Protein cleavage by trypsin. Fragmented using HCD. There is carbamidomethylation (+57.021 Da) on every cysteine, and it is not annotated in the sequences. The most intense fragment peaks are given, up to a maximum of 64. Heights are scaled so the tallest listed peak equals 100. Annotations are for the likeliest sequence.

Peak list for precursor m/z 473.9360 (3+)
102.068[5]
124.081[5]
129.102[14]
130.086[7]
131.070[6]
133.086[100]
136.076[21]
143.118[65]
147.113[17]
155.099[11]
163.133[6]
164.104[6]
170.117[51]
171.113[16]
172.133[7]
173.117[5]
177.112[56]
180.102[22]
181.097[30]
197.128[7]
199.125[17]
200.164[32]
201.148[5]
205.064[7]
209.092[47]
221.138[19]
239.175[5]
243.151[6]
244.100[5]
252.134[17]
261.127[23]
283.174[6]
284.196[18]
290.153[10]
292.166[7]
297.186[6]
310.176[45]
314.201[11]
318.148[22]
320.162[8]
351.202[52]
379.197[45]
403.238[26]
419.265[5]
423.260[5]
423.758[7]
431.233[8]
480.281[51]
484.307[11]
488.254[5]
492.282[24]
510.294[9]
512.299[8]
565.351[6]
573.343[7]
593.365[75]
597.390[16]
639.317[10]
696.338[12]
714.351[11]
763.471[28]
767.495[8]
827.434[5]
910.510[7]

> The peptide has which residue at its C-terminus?
Residue: lysine (K).

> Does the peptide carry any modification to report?
Yes. Reportable: oxidation on M6.

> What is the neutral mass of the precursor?
1418.786 Da, the result of (m/z minus 1.00728) times 3.

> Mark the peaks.
147.113 y1+ +K, 310.176 y2+ +Y, 423.260 y3+ +I, 480.281 y4+ +G, 593.365 y5+ +L, 297.186 y5++, 763.471 y7+ +GI, 910.510 y8+ +M(+15.99), 512.299 y9++ +L, 510.294 b5+, 714.351 b7+ +M(+15.99)G, 827.434 b8+ +I, 129.102 y1-H2O+, 130.086 y1-NH3+, 292.166 y2-H2O+, 209.092 b2-H2O+, 379.197 b4-H2O+, 492.282 b5-H2O+, 639.317 b6-H2O+, 696.338 b7-H2O+, 284.196 internal-AVL, 318.148 internal-LM(+15.99)G, 431.233 internal-AVLM(+15.99), 136.076 imm(Y)

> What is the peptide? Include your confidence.
EPAVLM(+15.99)GILGIYK
Estimated probability: 0.99